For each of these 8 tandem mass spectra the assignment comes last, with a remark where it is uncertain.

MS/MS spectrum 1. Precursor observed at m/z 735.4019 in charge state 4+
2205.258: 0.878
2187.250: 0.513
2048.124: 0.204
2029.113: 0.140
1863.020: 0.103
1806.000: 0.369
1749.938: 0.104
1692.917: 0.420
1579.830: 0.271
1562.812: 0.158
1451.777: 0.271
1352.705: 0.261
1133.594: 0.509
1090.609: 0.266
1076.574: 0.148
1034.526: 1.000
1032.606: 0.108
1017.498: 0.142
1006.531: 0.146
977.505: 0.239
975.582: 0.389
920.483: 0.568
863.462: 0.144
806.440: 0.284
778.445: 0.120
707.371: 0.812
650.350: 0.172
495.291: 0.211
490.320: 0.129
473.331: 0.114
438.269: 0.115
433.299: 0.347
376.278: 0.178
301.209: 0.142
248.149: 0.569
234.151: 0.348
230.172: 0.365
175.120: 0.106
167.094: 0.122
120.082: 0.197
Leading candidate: (tmt)-AH(cam)PDVNNVLLQVFDDGRLTDGK(tmt) - likely, 75% or other - unlikely, 25%
Annotation:
immonium F: 120.082
intact tag: 230.172
b2(2+): 248.149
b1: 301.209
y1: 376.278
y2: 433.299
b2: 495.291
b4: 707.371
a5: 778.445
b5: 806.440
b6: 920.483
y7: 975.582
a7: 1006.531
b7-NH3: 1017.498
b7: 1034.526
y8: 1090.609
b8: 1133.594
y10: 1352.705
y11: 1451.777
y12-NH3: 1562.812
y12: 1579.830
y13: 1692.917
y14: 1806.000

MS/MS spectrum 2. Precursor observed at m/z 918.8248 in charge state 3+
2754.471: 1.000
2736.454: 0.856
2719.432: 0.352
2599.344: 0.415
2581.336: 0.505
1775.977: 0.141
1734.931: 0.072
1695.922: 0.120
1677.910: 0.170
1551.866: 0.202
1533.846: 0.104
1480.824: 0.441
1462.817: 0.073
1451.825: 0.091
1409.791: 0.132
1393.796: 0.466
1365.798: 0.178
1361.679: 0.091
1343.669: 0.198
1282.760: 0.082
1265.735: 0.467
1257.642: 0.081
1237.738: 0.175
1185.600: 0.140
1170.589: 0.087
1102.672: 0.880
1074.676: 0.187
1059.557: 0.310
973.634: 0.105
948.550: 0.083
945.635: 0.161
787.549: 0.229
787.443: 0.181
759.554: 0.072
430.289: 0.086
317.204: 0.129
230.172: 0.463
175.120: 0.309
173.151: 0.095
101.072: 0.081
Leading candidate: not identified

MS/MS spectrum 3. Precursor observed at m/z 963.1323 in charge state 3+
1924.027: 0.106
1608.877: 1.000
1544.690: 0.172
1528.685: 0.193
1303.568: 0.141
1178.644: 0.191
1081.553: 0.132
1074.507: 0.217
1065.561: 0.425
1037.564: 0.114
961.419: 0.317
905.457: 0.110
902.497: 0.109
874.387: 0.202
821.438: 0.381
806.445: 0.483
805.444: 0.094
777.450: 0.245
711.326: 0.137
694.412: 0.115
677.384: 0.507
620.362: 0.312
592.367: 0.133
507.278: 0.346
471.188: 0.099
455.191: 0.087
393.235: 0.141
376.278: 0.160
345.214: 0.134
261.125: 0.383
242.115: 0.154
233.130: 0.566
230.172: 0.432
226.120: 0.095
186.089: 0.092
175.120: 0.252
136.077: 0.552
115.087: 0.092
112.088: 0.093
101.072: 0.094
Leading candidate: (tmt)-YNIGQPYIYP(ox)QNDLSYSGNFMR via the M+2 peak - confident, 99%
PTMs: a TMT 6/10/11-plex tag on the N-terminus and oxidation on P10; Protein match: Citrate synthase (cisY, Q0K8G2)
Annotation:
immonium Q: 101.072
immonium R-NH3: 112.088
immonium Y: 136.077
y1: 175.120
internal-GQ: 186.089
internal-QP: 226.120
intact tag: 230.172
internal-PY-CO: 233.130
internal-P(ox)Q: 242.115
internal-PY: 261.125
b1: 393.235
internal-P(ox)QND: 471.188
b2: 507.278
a3: 592.367
b3: 620.362
b4: 677.384
y6: 711.326
a5: 777.450
b5: 805.444
b5 M+1: 806.445
y7: 874.387
b6: 902.497
y8: 961.419
a7: 1037.564
b7: 1065.561
y9: 1074.507
b8: 1178.644
y11: 1303.568
y13: 1544.690

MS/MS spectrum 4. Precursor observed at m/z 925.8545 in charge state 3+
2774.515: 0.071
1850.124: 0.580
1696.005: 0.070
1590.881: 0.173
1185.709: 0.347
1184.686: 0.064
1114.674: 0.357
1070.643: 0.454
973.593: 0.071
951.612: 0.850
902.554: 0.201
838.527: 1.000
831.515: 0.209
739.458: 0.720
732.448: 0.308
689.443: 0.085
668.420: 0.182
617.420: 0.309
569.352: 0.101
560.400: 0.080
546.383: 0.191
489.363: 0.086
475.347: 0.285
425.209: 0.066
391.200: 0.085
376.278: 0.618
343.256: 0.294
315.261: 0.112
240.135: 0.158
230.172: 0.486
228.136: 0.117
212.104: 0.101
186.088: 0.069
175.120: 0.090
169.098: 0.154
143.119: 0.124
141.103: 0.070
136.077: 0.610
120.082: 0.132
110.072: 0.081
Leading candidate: (tmt)-LPEVAVLYAYGNANPAAVDAAVK(tmt) via the M+1 peak - confident, 99%
PTMs: a TMT 6/10/11-plex tag on the N-terminus and a TMT 6/10/11-plex tag on K23; Protein match: Asparaginase (ansA, Q0KAG0)
Annotation:
immonium Y: 136.077
internal-PA-CO: 141.103
internal-PA: 169.098
internal-NA: 186.088
internal-NP: 212.104
intact tag: 230.172
internal-PAA: 240.135
a1: 315.261
b1: 343.256
y1: 376.278
y2: 475.347
y3: 546.383
b3: 569.352
y4: 617.420
b4: 668.420
y5: 732.448
b5: 739.458
y6: 831.515
b6: 838.527
y7: 902.554
b7: 951.612
y8: 973.593
y9: 1070.643
b8: 1114.674
y10: 1184.686
b9: 1185.709
b13: 1590.881

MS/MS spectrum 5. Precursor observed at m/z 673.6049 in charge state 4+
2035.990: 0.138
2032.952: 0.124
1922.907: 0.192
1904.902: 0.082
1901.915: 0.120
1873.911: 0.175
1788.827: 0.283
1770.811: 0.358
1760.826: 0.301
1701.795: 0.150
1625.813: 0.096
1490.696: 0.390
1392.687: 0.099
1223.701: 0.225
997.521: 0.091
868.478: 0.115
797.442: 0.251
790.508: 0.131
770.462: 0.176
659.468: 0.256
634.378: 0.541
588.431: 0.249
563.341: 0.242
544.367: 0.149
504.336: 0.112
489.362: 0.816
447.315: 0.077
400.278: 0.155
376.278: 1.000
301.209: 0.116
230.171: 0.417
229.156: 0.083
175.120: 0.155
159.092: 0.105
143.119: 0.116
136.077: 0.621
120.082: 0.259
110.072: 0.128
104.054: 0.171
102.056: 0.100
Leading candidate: (tmt)-AVYAYAENIEDPNSLMAVLK(tmt) with a sodium ion in place of a proton (+21.982 Da) (unlocalised) - probable, 90%
Protein match: Flavohemoprotein (hmp, P39662)
Annotation:
immonium E: 102.056
immonium M: 104.054
immonium Y: 136.077
intact tag: 230.171
b1: 301.209
y1: 376.278
b2: 400.278
y2: 489.362
b3: 563.341
y3: 588.431
b4: 634.378
y4: 659.468
y5: 790.508
b5: 797.442
b6: 868.478
b7: 997.521
b11: 1490.696
b13: 1701.795
a14: 1760.826
b14-H2O: 1770.811
b14: 1788.827
a15: 1873.911
b15: 1901.915
b16: 2032.952

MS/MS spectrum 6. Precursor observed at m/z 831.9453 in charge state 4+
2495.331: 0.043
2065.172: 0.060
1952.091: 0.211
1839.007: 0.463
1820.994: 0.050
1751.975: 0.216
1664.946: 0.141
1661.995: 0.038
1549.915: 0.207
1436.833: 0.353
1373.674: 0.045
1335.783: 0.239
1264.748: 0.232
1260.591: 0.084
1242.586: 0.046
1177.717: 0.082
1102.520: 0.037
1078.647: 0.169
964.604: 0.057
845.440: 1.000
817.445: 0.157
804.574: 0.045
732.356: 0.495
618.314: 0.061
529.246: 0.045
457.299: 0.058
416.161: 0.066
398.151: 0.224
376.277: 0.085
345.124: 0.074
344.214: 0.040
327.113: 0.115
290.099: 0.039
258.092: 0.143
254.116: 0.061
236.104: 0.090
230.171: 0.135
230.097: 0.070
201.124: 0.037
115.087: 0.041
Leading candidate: (tmt)-NLC(cam)N(deam)IPC(cam)SALLSSDITASVNC(cam)AK(tmt)K(tmt) - confident, 98%
PTMs: a TMT 6/10/11-plex tag on the N-terminus, carbamidomethylation on C3, deamidation on N4, carbamidomethylation on C7, carbamidomethylation on C21, a TMT 6/10/11-plex tag on K23 and a TMT 6/10/11-plex tag on K24; Error: +0.7 ppm; Protein match: Lysozyme C (LYZ, P00698)
Annotation:
internal-LS: 201.124
internal-PC(cam)-CO: 230.097
intact tag: 230.171
internal-PC(cam): 258.092
internal-SSD: 290.099
internal-PC(cam)S-H2O: 327.113
b1: 344.214
internal-PC(cam)S: 345.124
y1: 376.277
internal-PC(cam)SA: 416.161
b2: 457.299
internal-PC(cam)SAL: 529.246
b4: 732.356
y3: 804.574
a5: 817.445
b5: 845.440
y4: 964.604
y5: 1078.647
b7: 1102.520
y6: 1177.717
b9-H2O: 1242.586
b9: 1260.591
y7: 1264.748
y8: 1335.783
b10: 1373.674
y9: 1436.833
y10: 1549.915
y11: 1664.946
y12: 1751.975
y13-H2O: 1820.994
y13: 1839.007
y14: 1952.091
y15: 2065.172

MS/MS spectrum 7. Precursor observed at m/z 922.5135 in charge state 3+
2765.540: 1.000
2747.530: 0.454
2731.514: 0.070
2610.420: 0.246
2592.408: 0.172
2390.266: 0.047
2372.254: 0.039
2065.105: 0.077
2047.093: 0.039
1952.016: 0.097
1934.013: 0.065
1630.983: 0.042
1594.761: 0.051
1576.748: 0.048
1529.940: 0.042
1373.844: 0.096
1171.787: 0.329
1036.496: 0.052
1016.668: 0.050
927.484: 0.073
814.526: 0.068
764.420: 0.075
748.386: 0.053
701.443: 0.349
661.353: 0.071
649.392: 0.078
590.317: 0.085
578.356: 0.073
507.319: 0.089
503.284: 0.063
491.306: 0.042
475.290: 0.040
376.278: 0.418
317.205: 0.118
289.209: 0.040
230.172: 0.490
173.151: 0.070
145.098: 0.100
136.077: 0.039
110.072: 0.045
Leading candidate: no peptide assigned

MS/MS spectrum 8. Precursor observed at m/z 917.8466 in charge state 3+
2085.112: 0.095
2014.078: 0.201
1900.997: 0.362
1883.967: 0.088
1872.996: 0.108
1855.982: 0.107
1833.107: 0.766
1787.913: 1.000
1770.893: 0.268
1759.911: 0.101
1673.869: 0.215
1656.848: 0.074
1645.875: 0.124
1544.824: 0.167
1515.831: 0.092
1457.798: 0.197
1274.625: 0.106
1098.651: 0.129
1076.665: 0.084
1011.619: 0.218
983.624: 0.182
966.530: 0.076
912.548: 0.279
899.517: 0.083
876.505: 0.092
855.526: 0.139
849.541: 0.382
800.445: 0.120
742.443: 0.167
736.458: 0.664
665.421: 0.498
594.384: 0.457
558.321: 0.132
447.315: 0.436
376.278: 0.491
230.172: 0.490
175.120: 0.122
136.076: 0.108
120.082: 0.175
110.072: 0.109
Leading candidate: (tmt)-RGDALIGVSTSGNSENLLAAFAK(tmt) via the M+2 peak - confident, 99%
PTMs: a TMT 6/10/11-plex tag on the N-terminus and a TMT 6/10/11-plex tag on K23; Protein match: Putative sedoheptulose 7-phosphate isomerase (gmhA, Q7WXP4)
Annotation:
immonium F: 120.082
intact tag: 230.172
y1: 376.278
y2: 447.315
b3: 558.321
y3: 594.384
y4: 665.421
y5: 736.458
b5: 742.443
y6: 849.541
b6: 855.526
b7: 912.548
a8: 983.624
b8: 1011.619
y8: 1076.665
b9: 1098.651
b13: 1457.798
b14: 1544.824
a15: 1645.875
b15-NH3: 1656.848
b15: 1673.869
a16: 1759.911
b16-NH3: 1770.893
b16: 1787.913
a17: 1872.996
b17-NH3: 1883.967
b17: 1900.997
b18: 2014.078
b19: 2085.112

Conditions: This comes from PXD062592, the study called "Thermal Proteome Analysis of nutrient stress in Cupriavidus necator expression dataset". This one is from Cupriavidus necator H16. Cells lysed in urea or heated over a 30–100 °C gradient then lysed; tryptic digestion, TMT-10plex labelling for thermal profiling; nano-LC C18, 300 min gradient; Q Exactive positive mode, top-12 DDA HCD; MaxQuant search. Enzyme: trypsin. The mass spectrometer was Q Exactive. Note that fragments of known charge are reported as if singly charged.